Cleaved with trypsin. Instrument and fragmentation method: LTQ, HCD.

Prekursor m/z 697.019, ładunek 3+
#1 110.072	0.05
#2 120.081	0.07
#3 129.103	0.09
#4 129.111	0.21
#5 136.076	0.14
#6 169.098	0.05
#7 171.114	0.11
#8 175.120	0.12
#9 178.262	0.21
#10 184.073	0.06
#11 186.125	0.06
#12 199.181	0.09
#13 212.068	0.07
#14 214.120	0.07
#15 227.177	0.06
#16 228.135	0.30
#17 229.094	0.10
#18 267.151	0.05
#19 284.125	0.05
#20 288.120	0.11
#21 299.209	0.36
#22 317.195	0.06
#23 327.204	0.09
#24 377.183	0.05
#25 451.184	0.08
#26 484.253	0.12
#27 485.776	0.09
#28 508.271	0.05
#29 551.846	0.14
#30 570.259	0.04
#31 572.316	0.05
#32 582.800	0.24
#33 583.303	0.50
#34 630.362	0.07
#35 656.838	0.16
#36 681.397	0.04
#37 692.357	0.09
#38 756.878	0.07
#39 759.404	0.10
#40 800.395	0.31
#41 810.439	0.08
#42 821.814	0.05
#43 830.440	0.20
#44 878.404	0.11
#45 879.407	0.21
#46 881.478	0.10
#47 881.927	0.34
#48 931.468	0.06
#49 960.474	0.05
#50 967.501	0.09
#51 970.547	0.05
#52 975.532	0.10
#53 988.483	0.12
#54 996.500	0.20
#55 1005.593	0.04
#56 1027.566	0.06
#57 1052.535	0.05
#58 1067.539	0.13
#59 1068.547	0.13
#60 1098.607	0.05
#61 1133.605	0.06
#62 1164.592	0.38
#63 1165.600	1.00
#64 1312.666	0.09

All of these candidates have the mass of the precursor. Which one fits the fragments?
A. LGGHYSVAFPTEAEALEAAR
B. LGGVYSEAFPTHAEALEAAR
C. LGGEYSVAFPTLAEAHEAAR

B, namely LGGVYSEAFPTHAEALEAAR. How many b and y ions does each candidate match? 9 for A, 21 for B and 14 for C.

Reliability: very high, 99%
Labelled peaks:
* 110.072 = imm H
* 120.081 = imm F
* 136.076 = imm Y
* 171.114 = b2
* 175.120 = y1
* 214.120 = internal GGV
* 228.135 = b3
* 288.120 = internal SEA
* 299.209 = a4
* 317.195 = y3
* 327.204 = b4
* 377.183 = internal GGVY
* 451.184 = internal YSEA
* 484.253 = y9^2
* 583.303 = y11^2
* 630.362 = y6
* 656.838 = y12^2
* 692.357 = y13^2
* 756.878 = y14^2
* 759.404 = y7
* 800.395 = y15^2
* 830.440 = y8
* 881.927 = y16^2
* 931.468 = y17^2
* 967.501 = y9
* 988.483 = y19^2
* 1068.547 = y10
* 1165.600 = y11
* 1312.666 = y12